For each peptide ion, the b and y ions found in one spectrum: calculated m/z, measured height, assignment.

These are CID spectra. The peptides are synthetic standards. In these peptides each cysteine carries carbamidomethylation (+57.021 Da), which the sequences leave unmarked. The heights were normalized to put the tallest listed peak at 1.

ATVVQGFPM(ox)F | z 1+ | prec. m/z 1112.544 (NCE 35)
947.466/0.13 "b9"
940.460/0.02 "y8"
841.391/0.16 "y7"
742.323/0.24 "y6"
703.377/0.75 "b7"
614.264/0.20 "y5"
557.243/0.22 "y4"
556.309/0.02 "b6"
499.287/0.02 "b5"
410.174/1.00 "y3"
371.229/0.02 "b4"
313.122/0.02 "y2"

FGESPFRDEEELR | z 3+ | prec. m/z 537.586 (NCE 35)
790.358/0.02 "y6"
732.342/1.00 "y12²⁺"
718.820/0.02 "b12²⁺"
703.831/0.85 "y11²⁺"
675.331/0.06 "y5"
662.278/0.04 "b11²⁺"
639.310/0.80 "y10²⁺"
597.757/0.04 "b10²⁺"
595.794/0.76 "y9²⁺"
547.267/0.04 "y8²⁺"
546.288/0.06 "y4"
518.225/0.06 "b5"
473.733/0.05 "y7²⁺"
468.714/0.02 "b8²⁺"
421.172/0.13 "b4"
417.246/0.05 "y3"
411.201/0.06 "b7²⁺"
334.140/0.09 "b3"
288.203/0.04 "y2"
205.097/0.16 "b2"
175.119/0.02 "y1"

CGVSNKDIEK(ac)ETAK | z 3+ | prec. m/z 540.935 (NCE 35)
1003.451/0.02 "b9"
975.499/0.04 "y8"
874.409/0.04 "b8"
860.472/0.09 "y7"
761.325/0.10 "b7"
747.388/0.38 "y6"
737.846/0.04 "b13²⁺"
730.883/0.25 "y13²⁺"
702.327/0.56 "b12²⁺"
652.838/1.00 "y11²⁺"
651.803/0.01 "b11²⁺"
646.298/0.04 "b6"
618.346/0.25 "y5"
609.322/0.12 "y10²⁺"
587.282/0.05 "b10²⁺"
552.301/0.02 "y9²⁺"
518.203/0.03 "b5"
502.229/0.10 "b9²⁺"
488.253/0.05 "y8²⁺"
448.240/0.12 "y4"
437.708/0.08 "b8²⁺"
430.740/0.06 "y7²⁺"
404.160/0.02 "b4"
381.166/0.12 "b7²⁺"
374.198/0.03 "y6²⁺"
323.652/0.01 "b6²⁺"
319.198/0.05 "y3"
317.128/0.33 "b3"
309.676/0.03 "y5²⁺"
218.059/0.10 "b2"

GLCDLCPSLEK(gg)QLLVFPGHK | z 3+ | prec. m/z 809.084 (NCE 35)
1184.611/0.05 "y19²⁺"
1145.497/0.09 "b10"
1140.069/0.16 "b19²⁺"
1128.069/0.43 "y18²⁺"
1071.540/0.18 "b18²⁺"
1048.054/0.52 "y17²⁺"
1043.029/0.07 "b17²⁺"
1038.609/0.11 "y9"
1016.454/0.16 "b9"
994.503/0.09 "b16²⁺"
990.540/0.73 "y16²⁺"
933.998/0.82 "y15²⁺"
920.968/0.11 "b15²⁺"
910.551/0.45 "y8"
903.370/0.09 "b8"
871.434/0.16 "b14²⁺"
853.983/1.00 "y14²⁺"
814.892/0.02 "b13²⁺"
797.467/0.84 "y7"
761.941/0.11 "y12²⁺"
758.350/0.14 "b12²⁺"
719.285/0.43 "b6"
705.399/0.14 "y11²⁺"
694.321/0.11 "b11²⁺"
684.383/0.48 "y6"
640.877/0.16 "y10²⁺"
585.314/0.52 "y5"
559.254/0.27 "b5"
519.808/0.14 "y9²⁺"
446.170/0.16 "b4"
438.246/0.25 "y4"
399.237/0.07 "y7²⁺"
341.193/0.02 "y3"
331.143/0.11 "b3"
293.161/0.02 "y5²⁺"
284.172/0.07 "y2"

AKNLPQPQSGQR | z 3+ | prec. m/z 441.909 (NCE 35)
672.342/0.69 "y6"
652.378/0.36 "b6"
626.841/0.01 "y11²⁺"
575.290/0.03 "y5"
562.794/0.08 "y10²⁺"
524.319/0.04 "b5"
505.773/0.02 "y9²⁺"
482.764/0.04 "b9²⁺"
449.230/1.00 "y8²⁺"
447.231/0.14 "y4"
427.266/0.57 "b4"
400.704/0.04 "y7²⁺"
375.219/0.03 "b7²⁺"
360.199/0.05 "y3"
336.675/0.97 "y6²⁺"
326.692/0.49 "b6²⁺"
314.182/0.02 "b3"
262.663/0.02 "b5²⁺"
200.139/0.03 "b2"

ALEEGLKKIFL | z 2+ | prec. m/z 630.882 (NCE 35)
1129.662/0.02 "b10"
1076.635/0.14 "y9"
982.593/0.77 "b9"
947.592/0.19 "y8"
869.509/0.32 "b8"
818.550/0.41 "y7"
761.528/0.11 "y6"
741.414/0.04 "b7"
648.444/0.22 "y5"
613.319/0.42 "b6"
595.363/0.22 "y10²⁺"
565.334/1.00 "b10²⁺"
538.821/0.75 "y9²⁺"
520.349/0.26 "y4"
500.235/0.21 "b5"
491.800/0.15 "b9²⁺"
474.300/0.35 "y8²⁺"
443.214/0.11 "b4"
435.258/0.02 "b8²⁺"
409.779/0.04 "y7²⁺"
392.254/0.03 "y3"
371.211/0.03 "b7²⁺"
314.171/0.10 "b3"
279.170/0.53 "y2"
185.128/0.09 "b2"

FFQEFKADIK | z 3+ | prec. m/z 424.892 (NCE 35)
721.424/0.01 "y6"
699.314/0.03 "b5"
563.782/0.26 "b9²⁺"
552.245/0.06 "b4"
507.240/1.00 "b8²⁺"
489.766/0.33 "y8²⁺"
446.261/0.02 "y4"
414.208/0.02 "b6²⁺"
361.216/0.16 "y6²⁺"
295.144/0.15 "b2"
260.197/0.56 "y2"
147.113/0.03 "y1"

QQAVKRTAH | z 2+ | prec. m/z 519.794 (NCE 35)
883.511/0.33 "b8"
782.463/0.50 "y7"
711.426/0.17 "y6"
612.358/0.33 "y5"
484.263/0.33 "y4"
442.259/1.00 "b8²⁺"

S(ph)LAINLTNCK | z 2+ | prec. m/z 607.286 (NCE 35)
1067.459/0.02 "b9"
933.482/0.22 "y8"
907.428/0.03 "b8"
862.445/0.59 "y7"
793.386/0.05 "b7"
749.361/1.00 "y6"
692.338/0.10 "b6"
635.318/0.22 "y5"
579.254/0.25 "b5"
523.787/0.10 "y9²⁺"
522.234/0.40 "y4"
467.245/0.09 "y8²⁺"
465.211/0.28 "b4"
431.726/0.04 "y7²⁺"
421.186/0.27 "y3"
375.184/0.01 "y6²⁺"
352.127/0.66 "b3"
307.143/0.13 "y2"
281.090/0.12 "b2"

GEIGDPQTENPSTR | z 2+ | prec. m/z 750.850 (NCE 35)
1326.581/0.02 "b13"
1225.533/0.01 "b12"
1201.544/0.14 "y11"
1144.523/0.07 "y10"
1041.448/0.19 "b10"
1029.496/1.00 "y9"
932.443/0.03 "y8"
927.405/0.20 "b9"
804.385/0.17 "y7"
798.363/0.07 "b8"
703.337/0.07 "y6"
697.315/0.11 "b7"
657.818/0.46 "y12²⁺"
601.276/0.09 "y11²⁺"
574.294/0.27 "y5"
572.765/0.03 "y10²⁺"
515.252/0.38 "y9²⁺"
472.204/0.21 "b5"
460.251/0.27 "y4"
357.177/0.01 "b4"
300.155/0.03 "b3"
276.167/0.01 "y2"

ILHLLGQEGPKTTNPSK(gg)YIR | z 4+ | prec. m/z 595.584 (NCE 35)
1008.547/0.01 "y17²⁺"
991.532/0.01 "y7"
965.031/0.05 "b17²⁺"
961.547/0.03 "b9"
952.005/0.03 "y16²⁺"
904.525/0.09 "b8"
895.463/0.10 "y15²⁺"
877.489/0.09 "y6"
843.962/0.08 "b16²⁺"
802.923/0.05 "y13²⁺"
800.446/0.09 "b15²⁺"
780.436/0.14 "y5"
775.482/0.10 "b7"
756.082/0.10 "y19³⁺"
751.920/0.66 "b14²⁺"
738.402/0.12 "y12²⁺"
735.739/0.08 "b19³⁺"
718.387/0.86 "y18³⁺"
709.891/0.12 "y11²⁺"
698.044/0.07 "b18³⁺"
694.898/0.19 "b13²⁺"
693.404/0.43 "y4"
672.701/0.39 "y17³⁺"
661.365/0.06 "y10²⁺"
647.424/0.04 "b6"
644.375/0.08 "b12²⁺"
643.690/0.04 "b17³⁺"
635.006/0.34 "y16³⁺"
590.402/0.04 "b5"
578.304/0.09 "y14³⁺"
562.977/0.22 "b16³⁺"
546.793/0.06 "y8²⁺"
533.967/0.02 "b15³⁺"
529.803/0.06 "b10²⁺"
501.616/0.03 "b14³⁺"
496.270/0.05 "y7²⁺"
492.604/0.20 "y12³⁺"
481.277/0.05 "b9²⁺"
477.318/0.17 "b4"
473.597/0.10 "y11³⁺"
463.601/0.03 "b13³⁺"
452.766/0.10 "b8²⁺"
451.266/0.36 "y3"
441.246/0.02 "y10³⁺"
439.248/1.00 "y6²⁺"
429.919/0.02 "b12³⁺"
398.547/0.01 "y9³⁺"
396.236/0.03 "b11³⁺"
390.722/0.03 "y5²⁺"
388.245/0.03 "b7²⁺"
364.865/0.05 "y8³⁺"
364.234/0.21 "b3"
347.206/0.06 "y4²⁺"
331.182/0.02 "y7³⁺"
324.216/0.01 "b6²⁺"
295.705/0.01 "b5²⁺"
293.168/0.01 "y6³⁺"
288.203/0.07 "y2"
260.817/0.02 "y5³⁺"
227.175/0.04 "b2"
226.137/0.02 "y3²⁺"
175.119/0.03 "y1"

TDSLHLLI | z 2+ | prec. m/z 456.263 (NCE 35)
810.472/0.03 "y7"
780.425/1.00 "b7"
695.445/0.49 "y6"
667.341/0.12 "b6"
608.413/0.03 "y5"
554.257/0.06 "b5"
495.329/0.03 "y4"
417.198/0.05 "b4"
405.740/0.05 "y7²⁺"
390.716/0.55 "b7²⁺"
358.270/0.04 "y3"
348.226/0.02 "y6²⁺"
334.174/0.03 "b6²⁺"
304.114/0.02 "b3"
245.186/0.27 "y2"
217.082/0.26 "b2"
132.102/0.11 "y1"